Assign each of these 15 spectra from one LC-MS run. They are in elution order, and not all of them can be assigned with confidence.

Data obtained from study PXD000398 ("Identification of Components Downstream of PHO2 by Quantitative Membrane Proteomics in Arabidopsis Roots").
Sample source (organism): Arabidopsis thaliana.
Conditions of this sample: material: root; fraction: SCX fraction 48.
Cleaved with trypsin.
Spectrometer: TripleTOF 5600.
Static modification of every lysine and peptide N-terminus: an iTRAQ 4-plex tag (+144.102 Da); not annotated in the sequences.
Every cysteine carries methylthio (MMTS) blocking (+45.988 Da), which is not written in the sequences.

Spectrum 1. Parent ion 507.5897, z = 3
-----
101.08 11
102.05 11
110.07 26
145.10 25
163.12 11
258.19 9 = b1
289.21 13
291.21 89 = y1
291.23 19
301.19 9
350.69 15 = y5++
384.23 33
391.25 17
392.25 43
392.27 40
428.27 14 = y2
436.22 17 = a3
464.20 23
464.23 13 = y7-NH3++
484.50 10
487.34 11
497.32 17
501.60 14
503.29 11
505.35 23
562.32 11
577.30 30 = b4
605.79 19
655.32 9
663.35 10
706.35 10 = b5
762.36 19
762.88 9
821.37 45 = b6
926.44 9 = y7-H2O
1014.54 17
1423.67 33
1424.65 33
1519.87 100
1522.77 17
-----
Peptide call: LGCIEDTGNHK [confident]
Mods: only the fixed ones | Molecular formula: C57[13C]6H105N17[15N]2O20S2 | Precursor neutral mass: 1519.747 Da | Residues whose order the peaks leave open: G2-I4, T7-N9

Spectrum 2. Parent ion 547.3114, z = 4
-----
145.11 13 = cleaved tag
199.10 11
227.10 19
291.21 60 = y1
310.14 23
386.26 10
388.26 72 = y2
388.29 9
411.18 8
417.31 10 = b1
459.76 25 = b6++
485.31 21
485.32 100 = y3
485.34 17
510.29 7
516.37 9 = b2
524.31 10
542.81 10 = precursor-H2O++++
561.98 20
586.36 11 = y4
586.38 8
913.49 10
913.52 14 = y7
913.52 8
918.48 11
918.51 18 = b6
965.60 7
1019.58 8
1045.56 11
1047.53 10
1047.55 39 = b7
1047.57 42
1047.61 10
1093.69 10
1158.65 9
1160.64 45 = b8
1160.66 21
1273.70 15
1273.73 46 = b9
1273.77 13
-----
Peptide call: KVASEDEIIPETTPPK [confident]
Mods: only the fixed ones | Molecular formula: C89[13C]9H164N21[15N]3O31 | Precursor neutral mass: 2185.216 Da | Residues whose order the peaks leave open: A3-D6, P10-T12

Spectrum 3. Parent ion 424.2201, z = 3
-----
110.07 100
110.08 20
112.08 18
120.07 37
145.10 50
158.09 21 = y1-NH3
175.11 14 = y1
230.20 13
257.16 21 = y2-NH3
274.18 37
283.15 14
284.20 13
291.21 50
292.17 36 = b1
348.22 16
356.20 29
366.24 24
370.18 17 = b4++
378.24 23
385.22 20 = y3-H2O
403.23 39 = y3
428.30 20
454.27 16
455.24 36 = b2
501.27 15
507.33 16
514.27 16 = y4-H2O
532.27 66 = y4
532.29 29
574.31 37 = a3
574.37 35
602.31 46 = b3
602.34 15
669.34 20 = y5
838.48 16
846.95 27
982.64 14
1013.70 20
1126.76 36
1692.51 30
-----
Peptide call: FYFHEEVR [confident]
Mods: only the fixed ones | Molecular formula: C58[13C]3H83N14[15N]O15 | Precursor neutral mass: 1269.638 Da | Residues whose order the peaks leave open: E6-V7

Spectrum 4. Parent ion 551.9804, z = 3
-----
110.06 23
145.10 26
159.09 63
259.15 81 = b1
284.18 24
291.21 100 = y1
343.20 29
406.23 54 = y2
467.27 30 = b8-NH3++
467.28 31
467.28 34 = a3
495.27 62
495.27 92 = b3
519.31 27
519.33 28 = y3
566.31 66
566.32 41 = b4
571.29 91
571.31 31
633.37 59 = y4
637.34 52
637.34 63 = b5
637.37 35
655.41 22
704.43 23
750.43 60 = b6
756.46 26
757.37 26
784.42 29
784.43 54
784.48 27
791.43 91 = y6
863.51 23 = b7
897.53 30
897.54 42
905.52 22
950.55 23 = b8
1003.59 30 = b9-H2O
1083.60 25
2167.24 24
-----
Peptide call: NVHAALLSANLDK [fairly confident]
Mods: only the fixed ones | Molecular formula: C67[13C]6H124N20[15N]2O21 | Precursor neutral mass: 1652.919 Da | Residues whose order the peaks leave open: V2-H3

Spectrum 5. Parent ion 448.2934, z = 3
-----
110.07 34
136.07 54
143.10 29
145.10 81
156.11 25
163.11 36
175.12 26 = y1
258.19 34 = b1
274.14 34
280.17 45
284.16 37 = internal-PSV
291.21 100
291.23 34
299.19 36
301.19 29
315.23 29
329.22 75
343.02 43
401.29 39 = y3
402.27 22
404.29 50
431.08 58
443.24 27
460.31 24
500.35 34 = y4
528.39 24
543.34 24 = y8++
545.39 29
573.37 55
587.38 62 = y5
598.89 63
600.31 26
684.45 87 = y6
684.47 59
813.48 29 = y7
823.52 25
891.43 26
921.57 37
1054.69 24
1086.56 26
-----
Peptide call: LKEPSVLLR [confident]
Mods: only the fixed ones | Molecular formula: C56[13C]6H111N15[15N]2O15 | Precursor neutral mass: 1341.858 Da | Residues whose order the peaks leave open: none

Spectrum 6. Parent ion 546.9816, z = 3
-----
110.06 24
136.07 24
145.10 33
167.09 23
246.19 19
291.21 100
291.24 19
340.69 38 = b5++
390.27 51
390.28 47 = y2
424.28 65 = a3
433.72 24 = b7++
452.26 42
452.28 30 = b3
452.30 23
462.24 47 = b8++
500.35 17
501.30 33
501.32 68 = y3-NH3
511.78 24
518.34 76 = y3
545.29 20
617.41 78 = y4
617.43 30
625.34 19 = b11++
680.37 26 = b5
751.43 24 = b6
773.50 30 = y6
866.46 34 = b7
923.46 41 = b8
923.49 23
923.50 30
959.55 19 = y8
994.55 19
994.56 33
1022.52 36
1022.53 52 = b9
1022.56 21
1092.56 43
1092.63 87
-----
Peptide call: LGHIDADGVVQVK [confident]
Mods: only the fixed ones | Molecular formula: C67[13C]6H123N19[15N]2O21 | Precursor neutral mass: 1637.923 Da | Residues whose order the peaks leave open: L1-H3, I4-D5, V12-K13

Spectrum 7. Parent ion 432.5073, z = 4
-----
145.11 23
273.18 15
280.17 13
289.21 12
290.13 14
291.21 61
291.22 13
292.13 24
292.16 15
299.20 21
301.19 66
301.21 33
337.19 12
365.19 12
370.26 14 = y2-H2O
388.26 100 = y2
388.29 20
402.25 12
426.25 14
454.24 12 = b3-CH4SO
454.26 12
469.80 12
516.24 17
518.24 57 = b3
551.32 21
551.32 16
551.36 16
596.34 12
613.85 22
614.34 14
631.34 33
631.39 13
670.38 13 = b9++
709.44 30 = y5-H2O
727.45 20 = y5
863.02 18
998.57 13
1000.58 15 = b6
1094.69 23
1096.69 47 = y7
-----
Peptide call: M(+15.99)PEIPKPELPK [fairly confident]
Mods: oxidation on M1 | Molecular formula: C71[13C]9H135N16[15N]3O20S | Precursor neutral mass: 1726.000 Da | Residues whose order the peaks leave open: M1-E3, P5-K6, P7-L9, P10-K11

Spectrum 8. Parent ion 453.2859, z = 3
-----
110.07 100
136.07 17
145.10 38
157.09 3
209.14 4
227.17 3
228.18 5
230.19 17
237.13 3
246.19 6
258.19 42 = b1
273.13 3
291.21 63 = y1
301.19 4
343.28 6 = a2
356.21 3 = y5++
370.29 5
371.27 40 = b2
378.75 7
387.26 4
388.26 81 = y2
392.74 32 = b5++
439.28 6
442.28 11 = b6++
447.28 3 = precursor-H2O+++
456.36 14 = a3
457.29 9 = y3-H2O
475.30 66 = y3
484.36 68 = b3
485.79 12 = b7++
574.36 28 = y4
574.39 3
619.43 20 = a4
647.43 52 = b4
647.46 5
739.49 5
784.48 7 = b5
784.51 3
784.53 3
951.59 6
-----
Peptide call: LILYHVSPK [confident]
Mods: only the fixed ones | Molecular formula: C60[13C]6H108N14[15N]2O14 | Precursor neutral mass: 1356.836 Da | Residues whose order the peaks leave open: none

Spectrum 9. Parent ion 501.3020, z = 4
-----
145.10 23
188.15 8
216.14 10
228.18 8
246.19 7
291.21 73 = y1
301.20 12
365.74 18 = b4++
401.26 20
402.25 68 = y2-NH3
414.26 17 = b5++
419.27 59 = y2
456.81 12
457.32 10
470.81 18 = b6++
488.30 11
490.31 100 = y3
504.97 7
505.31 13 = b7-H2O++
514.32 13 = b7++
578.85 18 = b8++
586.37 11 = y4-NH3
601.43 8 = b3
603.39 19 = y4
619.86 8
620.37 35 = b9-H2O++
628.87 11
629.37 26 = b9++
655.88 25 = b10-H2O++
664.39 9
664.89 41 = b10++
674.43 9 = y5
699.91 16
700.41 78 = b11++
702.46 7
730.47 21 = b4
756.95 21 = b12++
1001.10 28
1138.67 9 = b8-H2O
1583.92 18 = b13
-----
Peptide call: ALKEPISETAALAQK [confident]
Mods: only the fixed ones | Molecular formula: C81[13C]9H156N21[15N]3O26 | Precursor neutral mass: 2001.179 Da | Residues whose order the peaks leave open: A1-K3

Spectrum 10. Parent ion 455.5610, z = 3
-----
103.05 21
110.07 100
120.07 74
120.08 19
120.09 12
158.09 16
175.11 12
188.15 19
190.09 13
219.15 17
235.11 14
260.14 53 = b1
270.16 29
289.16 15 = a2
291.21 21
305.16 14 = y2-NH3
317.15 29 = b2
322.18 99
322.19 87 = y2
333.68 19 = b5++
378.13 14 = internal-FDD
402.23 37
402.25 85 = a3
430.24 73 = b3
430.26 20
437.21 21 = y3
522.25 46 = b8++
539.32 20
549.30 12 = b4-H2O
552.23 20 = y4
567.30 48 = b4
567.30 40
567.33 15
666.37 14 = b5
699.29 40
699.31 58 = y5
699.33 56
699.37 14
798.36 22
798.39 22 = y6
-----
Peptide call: DGLHVFDDFR [confident]
Mods: only the fixed ones | Molecular formula: C59[13C]3H89N16[15N]O18 | Precursor neutral mass: 1363.661 Da | Residues whose order the peaks leave open: F9-R10

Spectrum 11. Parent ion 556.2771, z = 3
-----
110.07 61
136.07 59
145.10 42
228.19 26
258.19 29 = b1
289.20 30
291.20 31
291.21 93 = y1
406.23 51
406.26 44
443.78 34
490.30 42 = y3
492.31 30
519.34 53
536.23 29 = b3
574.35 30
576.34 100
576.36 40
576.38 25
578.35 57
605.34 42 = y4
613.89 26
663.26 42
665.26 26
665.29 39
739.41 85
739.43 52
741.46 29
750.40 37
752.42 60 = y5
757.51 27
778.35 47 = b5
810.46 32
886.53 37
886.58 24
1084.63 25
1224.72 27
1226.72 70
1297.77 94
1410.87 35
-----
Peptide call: LCEELHFDAQK [confident]
Mods: only the fixed ones | Molecular formula: C67[13C]6H115N17[15N]2O21S2 | Precursor neutral mass: 1665.809 Da | Residues whose order the peaks leave open: C2-E3, E4-L5, A9-Q10

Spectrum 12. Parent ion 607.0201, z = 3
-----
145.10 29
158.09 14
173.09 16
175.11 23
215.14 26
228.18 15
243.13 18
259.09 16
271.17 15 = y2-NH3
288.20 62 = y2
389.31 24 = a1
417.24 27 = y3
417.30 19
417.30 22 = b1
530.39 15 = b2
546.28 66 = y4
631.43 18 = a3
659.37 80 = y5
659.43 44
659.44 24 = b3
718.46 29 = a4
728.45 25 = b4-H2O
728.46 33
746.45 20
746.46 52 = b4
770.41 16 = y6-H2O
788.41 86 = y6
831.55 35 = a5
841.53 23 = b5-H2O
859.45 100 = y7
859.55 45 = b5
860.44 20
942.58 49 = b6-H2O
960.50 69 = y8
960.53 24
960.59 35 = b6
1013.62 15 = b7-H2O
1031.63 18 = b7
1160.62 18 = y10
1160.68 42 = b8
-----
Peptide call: KIESLTAEIEELR [confident]
Mods: only the fixed ones | Molecular formula: C74[13C]6H139N19[15N]2O26 | Precursor neutral mass: 1818.038 Da | Residues whose order the peaks leave open: L12-R13

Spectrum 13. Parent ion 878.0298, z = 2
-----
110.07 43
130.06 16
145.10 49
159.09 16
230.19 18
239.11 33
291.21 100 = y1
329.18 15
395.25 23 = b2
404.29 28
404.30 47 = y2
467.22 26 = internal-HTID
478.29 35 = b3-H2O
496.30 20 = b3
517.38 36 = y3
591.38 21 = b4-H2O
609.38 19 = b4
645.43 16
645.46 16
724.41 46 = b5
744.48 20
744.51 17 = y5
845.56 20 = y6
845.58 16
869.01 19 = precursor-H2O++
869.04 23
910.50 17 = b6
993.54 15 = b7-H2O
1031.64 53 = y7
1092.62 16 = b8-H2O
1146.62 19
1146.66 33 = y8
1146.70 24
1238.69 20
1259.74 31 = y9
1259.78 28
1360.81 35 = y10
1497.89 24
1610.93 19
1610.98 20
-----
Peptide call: IHTIDWTVQLLK [confident]
Mods: only the fixed ones | Molecular formula: C77[13C]6H135N19[15N]2O20 | Precursor neutral mass: 1754.045 Da | Residues whose order the peaks leave open: I1-H2, V8-Q9

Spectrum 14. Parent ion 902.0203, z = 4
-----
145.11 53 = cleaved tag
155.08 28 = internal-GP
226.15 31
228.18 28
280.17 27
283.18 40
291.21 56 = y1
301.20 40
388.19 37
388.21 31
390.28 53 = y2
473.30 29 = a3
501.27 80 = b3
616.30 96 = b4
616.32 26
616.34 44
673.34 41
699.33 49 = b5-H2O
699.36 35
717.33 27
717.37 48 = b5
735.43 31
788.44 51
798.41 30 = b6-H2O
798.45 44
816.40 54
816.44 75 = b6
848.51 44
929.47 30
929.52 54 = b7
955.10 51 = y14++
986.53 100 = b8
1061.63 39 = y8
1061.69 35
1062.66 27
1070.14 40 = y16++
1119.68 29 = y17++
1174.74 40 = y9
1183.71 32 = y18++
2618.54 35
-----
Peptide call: NELDTVLGPGVQVTEPDLHKLPYLQAVVK [tentative]; else NEIDTVLGPGVQVTEPDLHKLPYLQAVVK [tentative]
Precursor neutral mass: 3604.052 Da

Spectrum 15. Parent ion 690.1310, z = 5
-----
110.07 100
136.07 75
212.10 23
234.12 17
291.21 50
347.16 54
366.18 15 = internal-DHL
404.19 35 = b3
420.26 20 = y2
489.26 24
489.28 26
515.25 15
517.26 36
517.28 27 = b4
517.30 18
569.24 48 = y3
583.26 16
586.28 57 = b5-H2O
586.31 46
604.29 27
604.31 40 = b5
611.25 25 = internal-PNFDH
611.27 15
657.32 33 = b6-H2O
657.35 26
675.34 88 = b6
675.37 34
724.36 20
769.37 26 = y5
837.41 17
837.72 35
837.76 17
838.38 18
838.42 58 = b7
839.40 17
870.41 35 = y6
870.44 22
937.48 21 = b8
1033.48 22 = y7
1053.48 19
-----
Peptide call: SDGLSAYVPNFDHLVDDVSTHYTSICEK [fairly confident]
Mods: only the fixed ones | Molecular formula: C145[13C]6H228N36[15N]2O50S2 | Precursor neutral mass: 3445.619 Da | Residues whose order the peaks leave open: S1-G3, P9-H21, S24-I25, E27-K28